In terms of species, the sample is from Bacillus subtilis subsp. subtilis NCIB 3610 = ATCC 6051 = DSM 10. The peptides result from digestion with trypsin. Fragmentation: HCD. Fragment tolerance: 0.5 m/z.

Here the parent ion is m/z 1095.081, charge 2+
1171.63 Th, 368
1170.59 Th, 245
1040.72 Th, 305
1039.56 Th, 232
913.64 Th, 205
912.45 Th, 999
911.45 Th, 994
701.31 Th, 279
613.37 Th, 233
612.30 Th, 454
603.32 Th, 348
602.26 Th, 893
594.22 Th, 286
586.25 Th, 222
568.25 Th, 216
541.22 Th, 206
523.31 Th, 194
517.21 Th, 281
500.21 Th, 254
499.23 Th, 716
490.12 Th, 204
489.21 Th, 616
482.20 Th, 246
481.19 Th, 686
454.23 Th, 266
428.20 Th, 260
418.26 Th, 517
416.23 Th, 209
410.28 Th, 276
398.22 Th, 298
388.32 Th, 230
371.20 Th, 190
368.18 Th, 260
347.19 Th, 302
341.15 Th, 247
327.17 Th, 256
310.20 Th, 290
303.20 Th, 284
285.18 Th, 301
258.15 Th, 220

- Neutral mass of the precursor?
  2188.147 Da; that is (m/z − 1.00728) times 2.

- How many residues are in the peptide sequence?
  The peptide has 23 residues.

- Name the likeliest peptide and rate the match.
  ASGSLTISGSSAMQPLVLAAAEK
Estimated probability: 99%

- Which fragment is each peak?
  y2-H2O 258.15; b4 303.20; y3 347.19; b5-H2O 398.22; b5 416.23; y4 418.26; y5 489.21; y5 M+1 490.12; b6-H2O 499.23; b6-H2O M+1 500.21; b6 517.21; y11²⁺ 586.25; y6 602.26; y6 M+1 603.32; b7-H2O 612.30; b7-H2O M+1 613.37; y7 701.31; y9 911.45; y10 1039.56; y11 1170.59